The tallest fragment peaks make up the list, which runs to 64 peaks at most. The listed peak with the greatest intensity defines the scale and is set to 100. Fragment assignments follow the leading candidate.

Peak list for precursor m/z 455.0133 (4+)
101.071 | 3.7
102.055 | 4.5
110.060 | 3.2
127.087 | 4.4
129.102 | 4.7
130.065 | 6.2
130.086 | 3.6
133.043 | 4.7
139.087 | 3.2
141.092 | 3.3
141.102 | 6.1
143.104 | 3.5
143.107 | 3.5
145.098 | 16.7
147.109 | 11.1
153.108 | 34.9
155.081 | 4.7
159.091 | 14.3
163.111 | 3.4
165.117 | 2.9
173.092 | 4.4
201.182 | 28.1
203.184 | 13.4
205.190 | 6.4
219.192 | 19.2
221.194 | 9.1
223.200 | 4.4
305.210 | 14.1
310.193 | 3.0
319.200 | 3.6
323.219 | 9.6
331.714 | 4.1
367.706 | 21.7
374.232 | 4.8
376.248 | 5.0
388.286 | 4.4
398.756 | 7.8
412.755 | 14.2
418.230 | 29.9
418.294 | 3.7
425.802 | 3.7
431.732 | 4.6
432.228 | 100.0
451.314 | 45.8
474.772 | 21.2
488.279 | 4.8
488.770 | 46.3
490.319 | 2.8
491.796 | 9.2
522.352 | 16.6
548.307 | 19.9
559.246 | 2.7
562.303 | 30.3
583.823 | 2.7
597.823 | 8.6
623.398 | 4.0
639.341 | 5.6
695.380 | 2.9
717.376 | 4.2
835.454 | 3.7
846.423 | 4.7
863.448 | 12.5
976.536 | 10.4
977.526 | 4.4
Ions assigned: 451.314: y1 +K(itraq8), 522.352: y2 +A, 623.398: y3 +T, 376.248: b1 +(itraq8)-A, 310.193: b3^2 +SR, 367.706: b4^2 +D, 863.448: b5 +E, 432.228: b5^2, 976.536: b6 +I, 488.770: b6^2, 562.303: b7^2 +F, 597.823: b8^2 +A, 717.376: b4-17, 846.423: b5-17, 639.341: b9-18^2, 835.454: a5, 145.098: int AT-28, 155.081: int AT-18, 173.092: int AT, 102.055: Imm-E, 305.210: whole tag
Candidates, best first:
#1 (itraq8)-ASRDEIFATAK(itraq8) - almost certain, 99%
Formula: C66[13C]14H133N21[15N]2O24
Calculated monoisotopic mass: 1816.0304 Da
Error: -3.5 ppm
Explained intensity: 51%
Protein's organism: Capra hircus
Measured neutral mass: 1816.024 Da
Stretches of unproven order: S2-R3

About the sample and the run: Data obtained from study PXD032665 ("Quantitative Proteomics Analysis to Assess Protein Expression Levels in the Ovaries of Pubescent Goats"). The biological source of the sample is Capra hircus. Experimental condition: strain: Anhui white goat; material: ovary; itraq mix: prepubertal and pubertal ovaries. Cleaved with trypsin. MS/MS acquired on Q Exactive HF.